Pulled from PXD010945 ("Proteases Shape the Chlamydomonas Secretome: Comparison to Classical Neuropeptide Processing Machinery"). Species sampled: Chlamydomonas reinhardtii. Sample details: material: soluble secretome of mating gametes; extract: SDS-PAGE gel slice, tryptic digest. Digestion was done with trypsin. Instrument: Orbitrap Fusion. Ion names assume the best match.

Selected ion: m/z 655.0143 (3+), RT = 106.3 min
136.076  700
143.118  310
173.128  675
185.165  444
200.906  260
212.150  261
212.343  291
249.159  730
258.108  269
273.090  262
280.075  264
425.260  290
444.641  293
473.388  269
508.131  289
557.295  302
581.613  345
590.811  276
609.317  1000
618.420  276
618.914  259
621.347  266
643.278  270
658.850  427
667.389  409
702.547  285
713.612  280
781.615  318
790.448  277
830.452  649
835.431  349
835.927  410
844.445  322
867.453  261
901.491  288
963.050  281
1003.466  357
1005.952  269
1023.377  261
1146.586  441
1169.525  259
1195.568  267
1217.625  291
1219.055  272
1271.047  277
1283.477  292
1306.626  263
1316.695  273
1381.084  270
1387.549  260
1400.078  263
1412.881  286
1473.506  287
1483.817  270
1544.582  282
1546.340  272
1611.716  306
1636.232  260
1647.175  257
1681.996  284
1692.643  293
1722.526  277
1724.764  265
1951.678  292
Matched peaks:
609.317	y11++
249.159	a2+
136.076	imm. Y
830.452	y6+
1146.586	y10+
658.850	y12++
835.927	y15-NH3++ isotope
667.389	y5+
835.431	y15-NH3++
1217.625	y11+
425.260	y3+
901.491	y7+
1316.695	y12+
Likeliest peptide: LYQELVAGSTAYLEHLR
Certainty: 90%
Modifications: none
Calculated monoisotopic mass: 1962.0211 Da
Share of listed intensity explained: 30%
Cleavages seen: 7 of 16
From protein: Pre-rRNA-processing protein TSR2 (CHLRE_10g426250v5, A0A2K3D9I7)
Organism: Chlamydomonas reinhardtii
Order not shown by the fragments: L1-L5, G8-T10, L13-E14, H15-R17